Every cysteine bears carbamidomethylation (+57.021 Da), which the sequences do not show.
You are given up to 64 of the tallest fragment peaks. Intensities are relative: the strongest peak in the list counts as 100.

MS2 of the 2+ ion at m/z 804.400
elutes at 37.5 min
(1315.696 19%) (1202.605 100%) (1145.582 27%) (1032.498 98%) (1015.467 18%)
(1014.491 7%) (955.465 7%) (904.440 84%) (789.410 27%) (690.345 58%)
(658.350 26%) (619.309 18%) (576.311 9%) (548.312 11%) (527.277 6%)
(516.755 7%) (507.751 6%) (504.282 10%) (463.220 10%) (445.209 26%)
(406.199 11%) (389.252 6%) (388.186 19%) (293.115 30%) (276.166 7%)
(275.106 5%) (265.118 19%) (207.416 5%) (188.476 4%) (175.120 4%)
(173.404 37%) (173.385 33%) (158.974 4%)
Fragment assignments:
mz,ion
175.120,y1
265.118,a2
275.106,b2-18
276.166,y2
293.115,b2
388.186,b3-18
389.252,y3
406.199,b3
445.209,b4-18
463.220,b4
504.282,y4
507.751,y9-18(2+)
516.755,y9(2+)
548.312,a5
576.311,b5
619.309,y5
658.350,y12(2+)
690.345,y6
789.410,y7
904.440,y8
1014.491,y9-18
1015.467,y9-17
1032.498,y9
1145.582,y10
1202.605,y11
1315.696,y12
Best match: EYLGLQDVADDITR 99%
Modified residues: none | Theoretical neutral mass: 1606.7839 Da | Neutral mass: 1606.785 Da

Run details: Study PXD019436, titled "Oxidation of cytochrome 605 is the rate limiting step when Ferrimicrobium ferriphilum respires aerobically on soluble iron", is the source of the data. The sample derives from Ferrimicrobium acidiphilum DSM 19497. Experimental condition: run type: fraction series; strain: DSM 19497; material: cells; fraction: basic reverse phase fraction 07. The digestion used trypsin. Recorded with HCD fragmentation (instrument: Orbitrap Fusion).